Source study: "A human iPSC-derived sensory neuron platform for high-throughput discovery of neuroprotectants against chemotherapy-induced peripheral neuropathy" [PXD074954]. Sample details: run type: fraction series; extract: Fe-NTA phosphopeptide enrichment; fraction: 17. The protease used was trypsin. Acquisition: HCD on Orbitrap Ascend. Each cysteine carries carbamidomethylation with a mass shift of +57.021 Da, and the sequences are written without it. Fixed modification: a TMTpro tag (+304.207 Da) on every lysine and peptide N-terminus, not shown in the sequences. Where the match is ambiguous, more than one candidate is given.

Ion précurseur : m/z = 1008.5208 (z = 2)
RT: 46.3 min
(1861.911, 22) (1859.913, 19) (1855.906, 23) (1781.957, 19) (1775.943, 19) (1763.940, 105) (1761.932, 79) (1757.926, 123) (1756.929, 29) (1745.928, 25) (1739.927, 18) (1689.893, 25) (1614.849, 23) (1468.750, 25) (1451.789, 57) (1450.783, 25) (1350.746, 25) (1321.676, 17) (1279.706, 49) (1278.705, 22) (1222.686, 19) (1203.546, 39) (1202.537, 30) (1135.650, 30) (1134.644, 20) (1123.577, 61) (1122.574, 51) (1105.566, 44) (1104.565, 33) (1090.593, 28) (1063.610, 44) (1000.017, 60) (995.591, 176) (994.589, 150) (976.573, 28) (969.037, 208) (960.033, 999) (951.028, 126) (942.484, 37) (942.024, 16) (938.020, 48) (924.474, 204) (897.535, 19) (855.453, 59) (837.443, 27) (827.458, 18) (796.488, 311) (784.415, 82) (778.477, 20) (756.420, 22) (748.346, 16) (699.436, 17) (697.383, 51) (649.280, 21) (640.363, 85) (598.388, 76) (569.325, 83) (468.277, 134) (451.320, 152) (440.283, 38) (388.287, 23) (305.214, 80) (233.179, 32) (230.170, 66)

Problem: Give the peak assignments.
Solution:
* 451.320 = y1
* 598.388 = y2
* 699.436 = y3
* 796.488 = y4
* 897.535 = y5
* 994.589 = y6
* 468.277 = b1
* 569.325 = b2
* 640.363 = b3
* 697.383 = b4
* 784.415 = b5
* 855.453 = b6
* 778.477 = y4-H2O
* 976.573 = y6-H2O
* 1063.610 = y7-H3PO4
* 1134.644 = y8-H3PO4
* 1278.705 = y10-H3PO4
* 1450.783 = y12-H3PO4
* 837.443 = b6-H2O
* 924.474 = b7-H3PO4
* 1122.574 = b9-H3PO4
* 1202.537 = b9-H2O
* 440.283 = a1
* 756.420 = a5
* 827.458 = a6
* 305.214 = intact tag
* 995.591 = y6 iso1
* 1123.577 = b9-H3PO4 iso1
* 1203.546 = b9-H2O iso1

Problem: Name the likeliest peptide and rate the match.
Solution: YTAGSAS[+79.9663]PTPTFK
Confidence: 99%

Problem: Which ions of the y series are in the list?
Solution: y1, y2, y3, y4, y5 and y6.

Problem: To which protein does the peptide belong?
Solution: Bridge-like lipid transfer protein family member 1 (BLTP1, Q2LD37), residues 2597 to 2609.

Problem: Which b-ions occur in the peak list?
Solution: b1, b2, b3, b4, b5 and b6.

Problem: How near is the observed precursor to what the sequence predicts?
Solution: Theoretical m/z 1008.5204; mass error +0.4 ppm.